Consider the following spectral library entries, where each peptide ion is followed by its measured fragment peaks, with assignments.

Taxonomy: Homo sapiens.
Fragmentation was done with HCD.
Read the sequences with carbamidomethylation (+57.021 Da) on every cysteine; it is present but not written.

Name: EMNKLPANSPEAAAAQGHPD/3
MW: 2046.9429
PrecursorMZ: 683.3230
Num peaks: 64
227.103 10 int. PE
231.098 16 y2
233.096 6 a2
239.095 5
294.953 12
298.141 6 int. PEA
355.071 5
370.174 13 int. PANS
394.184 6 int. AQGH
425.177 11 y4
429.090 21
484.240 19 b9-H2O++
493.243 16 b9++
503.230 13 b4
523.239 5 y11-H2O++
532.246 100 y11++
549.261 6
553.236 20 y5
575.763 30 y12++
580.293 5
596.273 10 int. PANSPE
598.301 42 b5-H2O
606.291 5 b11++
607.294 10
615.298 13
616.315 23 b5
624.278 53 y6
632.804 6 b12-H2O++
638.287 6
638.792 18
642.310 10
650.800 13
651.803 14
653.310 22
653.559 6
657.811 10
658.062 6
658.310 16
665.976 6
668.310 12 y14++
668.823 10 b13-NH3++
671.317 12
674.292 12
677.323 24 b13++
695.315 52 y7
698.970 11
704.347 5
710.337 11
716.831 36 y15++
738.349 12
748.364 5 b15++
766.349 50 y8
823.387 10
837.389 35 y9
841.466 5
846.875 5
880.443 6 b8-H2O
881.431 6 b8-NH3
894.437 17 y18++
898.448 12 b8
966.438 12 y10
967.457 18 b9-H2O
985.484 34 b9
1063.487 43 y11
Conf.: almost certain, 99%

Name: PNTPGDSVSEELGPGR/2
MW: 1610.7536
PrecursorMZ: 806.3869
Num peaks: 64
120.081 6
129.103 6
133.128 6
136.076 6
137.117 16
143.118 6 int. LG-CO
155.127 7
159.092 6
167.082 6
171.113 5 int. LG
175.119 5 y1
185.128 5
197.129 6
212.104 43 b2
215.139 8
216.098 8 int. NT
226.119 6
251.151 11
285.156 5 a3
313.151 47 b3
350.220 4
381.223 6
386.216 11 y4
499.301 5 y5
582.253 6 b6
626.276 7
650.315 28 y13++
680.329 5
691.833 15 y14-H2O++
700.839 20 y14++
708.352 7
740.330 4
740.981 13
741.318 12
741.651 8
747.815 6
748.391 10
749.382 8
756.318 10
756.398 30
756.825 14
756.900 48
757.091 5
757.398 100
758.816 6
758.878 11
768.354 4 b8
773.041 6
773.644 7
773.716 4
773.978 5
775.010 5
777.385 7
789.357 5
797.383 26 precursor-H2O++
844.416 15 y8
899.389 5
943.491 5 y9
1030.520 16 y10
1133.572 5
1145.552 5 y11
1202.568 7 y12
1299.622 72 y13
1400.670 10 y14
Conf.: almost certain, 99%

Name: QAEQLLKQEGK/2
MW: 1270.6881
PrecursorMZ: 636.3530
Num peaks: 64
129.066 6
129.103 42 y1-H2O
130.087 13 y1-NH3
147.114 12 y1
154.098 15
155.082 23
172.108 15 a2
182.093 30 b2-H2O
183.077 20 b2-NH3
186.124 16 y2-H2O
200.104 14 b2
204.135 57 y2
240.099 30 int. EQ-H2O
241.082 6
258.109 30 int. EQ
284.125 7
311.136 22 b3-H2O
312.120 36 b3-NH3
315.130 9 int. QEG
315.167 30 y3-H2O
329.146 30 b3
333.178 20 y3
353.183 9 int. EQL-H2O
371.195 6 int. EQL
386.204 7 int. KQE
422.169 9
425.215 7
439.196 25 b4-H2O
440.180 64 b4-NH3
443.228 25 y4-H2O
444.211 40 y4-NH3
461.237 34 y4
463.772 12 y8-NH3++
524.285 6
525.270 8
527.798 10 y9-H2O++
537.306 6
552.281 31 b5-H2O
553.265 46 b5-NH3
571.324 18 y5-H2O
572.320 14 y10++
589.333 60 y5
618.344 14
619.331 13
627.349 87 precursor-H2O++
627.844 100 precursor-NH3++
640.344 6
665.369 20 b6-H2O
666.358 13
684.404 10 y6-H2O
702.417 56 y6
723.417 6
793.463 12 b7-H2O
815.501 42 y7
903.505 10
904.496 6
922.503 7 b8-NH3
926.532 14 y8-NH3
943.562 13 y8
1050.561 11 b9-H2O
1051.555 11 b9-NH3
1054.596 8 y9-H2O
1072.603 28 y9
1143.645 6 y10
Conf.: almost certain, 99%